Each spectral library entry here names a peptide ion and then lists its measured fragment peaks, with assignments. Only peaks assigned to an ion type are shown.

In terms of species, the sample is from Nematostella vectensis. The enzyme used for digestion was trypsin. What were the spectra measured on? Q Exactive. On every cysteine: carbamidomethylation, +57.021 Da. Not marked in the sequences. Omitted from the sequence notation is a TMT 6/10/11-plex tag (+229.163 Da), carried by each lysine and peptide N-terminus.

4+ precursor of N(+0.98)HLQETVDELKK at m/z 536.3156
101.071|17 imm(Q)
102.055|3 imm(E)
110.071|12 imm(H)
230.112|2 internal QE-28
230.169|23 whole tag
258.107|3 internal QE
345.196|29 b_1
376.274|14 y_1
454.260|19 a_2
464.243|3 b_2-18
482.254|100 b_2
567.342|9 a_3
595.337|31 b_3
695.400|9 a_4
705.387|3 b_4-18
723.395|27 b_4
733.530|8 y_2
824.442|4 a_5
835.413|2 b_5-17
846.614|11 y_3
852.437|14 b_5
935.474|11 b_6-18
953.485|5 b_6
957.645|4 y_4-18
975.656|28 y_4
1072.675|19 y_5-18
1090.682|47 y_5
1189.750|23 y_6
1290.797|29 y_7
1401.828|9 y_8-18
1419.839|25 y_8
1529.885|2 y_9-18
1530.872|12 y_9-17
1547.898|6 y_9
Estimated confidence: very strong, 99%